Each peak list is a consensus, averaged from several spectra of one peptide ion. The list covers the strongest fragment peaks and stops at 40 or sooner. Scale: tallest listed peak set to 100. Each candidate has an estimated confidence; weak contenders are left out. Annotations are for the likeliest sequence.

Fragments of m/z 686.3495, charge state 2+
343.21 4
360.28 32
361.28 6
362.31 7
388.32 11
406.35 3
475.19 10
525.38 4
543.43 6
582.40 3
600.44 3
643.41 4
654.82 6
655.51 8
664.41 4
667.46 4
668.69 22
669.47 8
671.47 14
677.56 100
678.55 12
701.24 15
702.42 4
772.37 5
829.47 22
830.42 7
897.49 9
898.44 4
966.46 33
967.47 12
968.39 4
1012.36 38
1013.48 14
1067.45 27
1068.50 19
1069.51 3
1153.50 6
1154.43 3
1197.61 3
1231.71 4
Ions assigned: 360.28 = y3 | 475.19 = y4 | 701.24 = y6 | 772.37 = y7 | 829.47 = y8 | 966.46 = y9 | 406.35 = b1 | 543.43 = b2 | 600.44 = b3 | 671.47 = b4 | 897.49 = b6 | 1012.36 = b7 | 1197.61 = b9 | 343.21 = y3-17 | 525.38 = b2-18 | 582.40 = b3-18 | 643.41 = a4 | 677.56 = precursor-18^2 | 361.28 = y3 iso1 | 702.42 = y6 iso1 | 830.42 = y8 iso1 | 898.44 = b6 iso1 | 967.47 = y9 iso1 | 1013.48 = b7 iso1
Proposed sequence: (+304.21)-THGAPEDANR [99%]
Mods: an iTRAQ 8-plex tag on the N-terminus
Formula: C49[13C]7H90N19[15N]O20
Monoisotopic mass: 1370.6845 Da
Matched intensity: 70%
Bond coverage: 7 of 9
Species: Arabidopsis thaliana

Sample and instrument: Origin (species): Arabidopsis thaliana. Precursors were fragmented using CID. The fragment scans are low resolution (about ±0.5 m/z).